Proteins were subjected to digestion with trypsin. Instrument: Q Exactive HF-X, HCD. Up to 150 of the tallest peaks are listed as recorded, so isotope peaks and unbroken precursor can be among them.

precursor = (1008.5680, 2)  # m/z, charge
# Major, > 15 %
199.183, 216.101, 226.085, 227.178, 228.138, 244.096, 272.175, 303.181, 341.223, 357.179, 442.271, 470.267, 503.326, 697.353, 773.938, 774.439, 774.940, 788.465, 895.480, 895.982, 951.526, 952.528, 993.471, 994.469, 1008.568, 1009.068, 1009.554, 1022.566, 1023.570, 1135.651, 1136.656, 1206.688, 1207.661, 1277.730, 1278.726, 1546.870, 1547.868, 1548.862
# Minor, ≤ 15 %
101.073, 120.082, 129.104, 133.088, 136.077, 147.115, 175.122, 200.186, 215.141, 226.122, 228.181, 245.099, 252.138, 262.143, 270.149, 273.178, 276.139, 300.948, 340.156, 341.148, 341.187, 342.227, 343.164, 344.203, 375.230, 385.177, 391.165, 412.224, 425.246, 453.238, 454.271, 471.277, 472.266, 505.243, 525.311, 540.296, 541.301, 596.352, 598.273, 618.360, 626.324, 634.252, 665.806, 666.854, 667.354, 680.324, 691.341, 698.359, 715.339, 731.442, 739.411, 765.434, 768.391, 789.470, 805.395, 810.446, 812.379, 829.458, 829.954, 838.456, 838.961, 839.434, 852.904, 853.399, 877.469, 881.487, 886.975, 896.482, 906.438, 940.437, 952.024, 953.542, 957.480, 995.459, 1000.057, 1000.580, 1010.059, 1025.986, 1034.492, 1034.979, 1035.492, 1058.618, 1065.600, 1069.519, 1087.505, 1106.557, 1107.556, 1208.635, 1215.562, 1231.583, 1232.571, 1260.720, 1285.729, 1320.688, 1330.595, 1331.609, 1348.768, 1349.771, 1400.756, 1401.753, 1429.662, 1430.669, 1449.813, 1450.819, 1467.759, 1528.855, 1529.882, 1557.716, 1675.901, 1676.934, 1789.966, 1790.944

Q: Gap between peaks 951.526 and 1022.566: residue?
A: Observed 71.040, residue mass 71.037, matched to alanine (A).

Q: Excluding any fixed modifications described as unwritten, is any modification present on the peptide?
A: No, there is none to report.

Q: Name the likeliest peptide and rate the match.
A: IINEPTAAALAYGLDKLDK 99%

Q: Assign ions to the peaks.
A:
147.115  y1
262.143  y2
375.230  y3
503.326  y4
618.360  y5
731.442  y6
788.465  y7
951.526  y8
1022.566  y9
1135.651  y10
1206.688  y11
1277.730  y12
1348.768  y13
1449.813  y14
1546.870  y15
773.938  y15++
1675.901  y16
838.456  y16++
1789.966  y17
895.480  y17++
227.178  b2
341.223  b3
470.267  b4
739.411  b7
810.446  b8
881.487  b9
1065.600  b11
129.104  y1-H2O
1528.855  y15-H2O
829.458  y16-H2O++
886.975  y17-NH3++
453.238  b4-NH3
199.183  a2
442.271  a4
1000.057  parent-NH3++
1008.568  parent++
216.101  int. NE-CO
226.085  int. NE-H2O
228.138  int. IN
244.096  int. NE
252.138  int. PTA-H2O
270.149  int. PTA
341.148  int. NEP
341.187  int. PTAA
357.179  int. INE
412.224  int. PTAAA
525.311  int. PTAAAL
136.077  imm Y
200.186  a2 13C
228.181  b2 13C
245.099  int. NE 13C
342.227  b3 13C
774.439  y15++ 13C
774.940  y15++ 13C2
789.470  y7 13C
829.954  y16-H2O++ 13C
838.961  y16++ 13C
895.982  y17++ 13C
896.482  y17++ 13C2
952.528  y8 13C
1009.068  parent++ 13C
1023.570  y9 13C
1136.656  y10 13C
1278.726  y12 13C
1349.771  y13 13C
1450.819  y14 13C
1547.868  y15 13C
1548.862  y15 13C2

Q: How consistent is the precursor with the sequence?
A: Computed m/z 1008.5542, giving +13.7 ppm error.

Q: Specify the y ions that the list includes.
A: y1, y2, y3, y4, y5, y6, y7, y8, y9, y10, y11, y12, y13, y14, y15, y16 and y17.